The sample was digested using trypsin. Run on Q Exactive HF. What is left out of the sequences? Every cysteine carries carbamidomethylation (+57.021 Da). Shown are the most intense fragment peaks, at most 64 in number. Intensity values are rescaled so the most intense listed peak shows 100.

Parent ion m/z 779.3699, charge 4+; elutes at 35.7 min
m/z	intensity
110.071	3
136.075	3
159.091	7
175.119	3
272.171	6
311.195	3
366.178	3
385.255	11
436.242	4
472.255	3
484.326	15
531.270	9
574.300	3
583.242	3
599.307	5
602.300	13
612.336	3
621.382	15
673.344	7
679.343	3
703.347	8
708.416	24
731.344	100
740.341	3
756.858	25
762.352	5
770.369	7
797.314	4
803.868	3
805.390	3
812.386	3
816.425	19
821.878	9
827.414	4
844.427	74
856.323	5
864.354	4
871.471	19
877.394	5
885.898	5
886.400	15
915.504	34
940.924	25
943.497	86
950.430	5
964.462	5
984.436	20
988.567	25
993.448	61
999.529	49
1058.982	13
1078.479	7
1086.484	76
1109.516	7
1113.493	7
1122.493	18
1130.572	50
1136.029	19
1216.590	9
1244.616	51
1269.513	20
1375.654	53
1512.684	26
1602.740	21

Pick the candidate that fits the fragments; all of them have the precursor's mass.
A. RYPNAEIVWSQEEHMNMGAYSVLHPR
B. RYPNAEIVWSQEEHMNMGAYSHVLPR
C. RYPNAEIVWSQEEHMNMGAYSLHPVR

Answer: B, RYPNAEIVWSQEEHMNMGAYSHVLPR. The b and y ions that match come to 26 for A, 28 for B and 25 for C.

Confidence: very strong
Assignments: {"y1": 175.119, "y2": 272.171, "y3": 385.255, "y4": 484.326, "y5": 621.382, "y5 2+": 311.195, "y6": 708.416, "y7": 871.471, "y7 2+": 436.242, "y9": 999.529, "y10": 1130.572, "y11": 1244.616, "y12": 1375.654, "y13 2+": 756.858, "y15 2+": 885.898, "y17 2+": 993.448, "y18 2+": 1086.484, "y19 2+": 1136.029, "y25 4+": 740.341, "b4": 531.270, "b5": 602.300, "b6": 731.344, "b6 2+": 366.178, "b7": 844.427, "b8": 943.497, "b8 2+": 472.255, "b10": 1216.590, "b13": 1602.740, "b19 2+": 1122.493, "y14-H2O 2+": 812.386, "y15-NH3 2+": 877.394, "y16-H2O 2+": 940.924, "b7-NH3": 827.414, "b16-NH3 2+": 984.436, "b18-NH3 2+": 1078.479, "b19-H2O 2+": 1113.493, "a6": 703.347, "a8": 915.504, "Imm-H": 110.071, "Imm-Y": 136.075, "Imm-W": 159.091}